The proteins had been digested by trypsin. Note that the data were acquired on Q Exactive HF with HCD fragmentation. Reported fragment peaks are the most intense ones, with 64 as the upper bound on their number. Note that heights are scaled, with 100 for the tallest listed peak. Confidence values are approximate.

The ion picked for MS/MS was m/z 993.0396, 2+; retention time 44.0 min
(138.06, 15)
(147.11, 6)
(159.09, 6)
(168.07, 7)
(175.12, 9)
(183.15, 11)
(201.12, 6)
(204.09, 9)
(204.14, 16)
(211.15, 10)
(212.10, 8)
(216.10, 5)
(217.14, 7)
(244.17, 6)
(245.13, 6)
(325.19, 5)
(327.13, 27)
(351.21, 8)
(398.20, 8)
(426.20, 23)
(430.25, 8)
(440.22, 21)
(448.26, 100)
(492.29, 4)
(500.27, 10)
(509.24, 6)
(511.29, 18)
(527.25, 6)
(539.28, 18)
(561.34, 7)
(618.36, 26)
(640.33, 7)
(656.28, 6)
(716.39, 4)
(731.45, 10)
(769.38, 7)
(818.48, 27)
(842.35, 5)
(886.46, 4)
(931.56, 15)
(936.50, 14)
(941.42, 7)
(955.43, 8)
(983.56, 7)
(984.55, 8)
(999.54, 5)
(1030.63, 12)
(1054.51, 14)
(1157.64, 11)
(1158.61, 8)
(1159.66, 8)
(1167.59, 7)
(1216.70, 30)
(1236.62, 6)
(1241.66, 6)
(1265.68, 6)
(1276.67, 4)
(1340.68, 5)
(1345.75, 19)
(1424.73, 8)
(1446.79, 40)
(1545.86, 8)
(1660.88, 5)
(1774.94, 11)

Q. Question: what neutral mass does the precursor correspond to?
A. A neutral mass of 1984.065 Da follows from (m/z − 1.00728) × 2.

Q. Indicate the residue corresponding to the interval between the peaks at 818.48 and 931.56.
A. Delta = 113.08; match: leucine or isoleucine (L/I) (residue mass 113.08).

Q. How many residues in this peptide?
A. Residues: 19.

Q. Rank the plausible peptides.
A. LPNDVTEGEVISLGLPFGK (99%)

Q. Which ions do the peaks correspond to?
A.
147.11: y1
183.15: a2
201.12: internal VT
204.14: y2
211.15: b2
212.10: internal PN
217.14: internal PF-CO
245.13: internal PF
325.19: b3
327.13: internal PND
351.21: y3
426.20: internal PNDV
430.25: y4-H2O
440.22: b4
448.26: y4
511.29: a5
527.25: internal PNDVT
539.28: b5
561.34: y5
618.36: y6
640.33: b6
731.45: y7
769.38: b7
818.48: y8
931.56: y9
936.50: y18++
955.43: b9
1030.63: y10
1054.51: b10
1167.59: b11
1216.70: y12
1236.62: b12-H2O
1345.75: y13
1424.73: b14
1446.79: y14
1545.86: y15
1660.88: y16
1774.94: y17

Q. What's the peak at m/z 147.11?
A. The ion y1 accounts for m/z 147.11: the last residue (K), charge 1+.